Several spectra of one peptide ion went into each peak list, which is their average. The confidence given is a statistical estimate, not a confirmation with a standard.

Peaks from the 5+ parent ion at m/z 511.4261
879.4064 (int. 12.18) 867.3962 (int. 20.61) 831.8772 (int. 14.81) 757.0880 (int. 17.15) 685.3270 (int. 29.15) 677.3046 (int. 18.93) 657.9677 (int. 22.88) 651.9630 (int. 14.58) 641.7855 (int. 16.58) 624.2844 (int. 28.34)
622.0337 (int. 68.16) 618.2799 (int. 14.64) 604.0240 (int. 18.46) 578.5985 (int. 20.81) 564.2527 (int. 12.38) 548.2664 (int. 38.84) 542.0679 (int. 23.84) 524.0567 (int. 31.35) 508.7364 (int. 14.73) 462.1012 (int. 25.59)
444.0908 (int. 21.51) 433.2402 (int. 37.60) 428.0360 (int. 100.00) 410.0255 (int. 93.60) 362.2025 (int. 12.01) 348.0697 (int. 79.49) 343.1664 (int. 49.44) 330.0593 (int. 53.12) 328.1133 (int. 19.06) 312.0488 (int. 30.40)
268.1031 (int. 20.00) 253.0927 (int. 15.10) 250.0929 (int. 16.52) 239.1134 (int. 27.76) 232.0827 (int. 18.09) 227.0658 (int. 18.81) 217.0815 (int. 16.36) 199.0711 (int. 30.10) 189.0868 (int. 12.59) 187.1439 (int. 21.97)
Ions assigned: [(362.2025, "y4"), (433.2402, "y5"), (548.2664, "y6"), (685.3270, "y7"), (343.1664, "y7 2+"), (879.4064, "y9"), (508.7364, "y10 2+"), (641.7855, "y12 2+"), (677.3046, "y13 2+"), (831.8772, "y16 2+"), (867.3962, "y17 2+"), (578.5985, "y17 3+"), (624.2844, "y18 3+"), (657.9677, "y19 3+"), (564.2527, "y11-H2O 2+")]
Interpretation: ATDT[+79.9663]LTHATAHAHEHGHHDAGGTK
Confidence in the match: 45%
Other possibilities: AT[+79.9663]DTLTHATAHAHEHGHHDAGGTK, probability 35%; ATDTLT[+79.9663]HATAHAHEHGHHDAGGTK, probability 15%
From protein: Cytochrome bo(3) ubiquinol oxidase subunit 3 (cyoC, P0ABJ3)

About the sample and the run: In terms of species, the sample is from Escherichia coli. MS2 fragmentation method: HCD.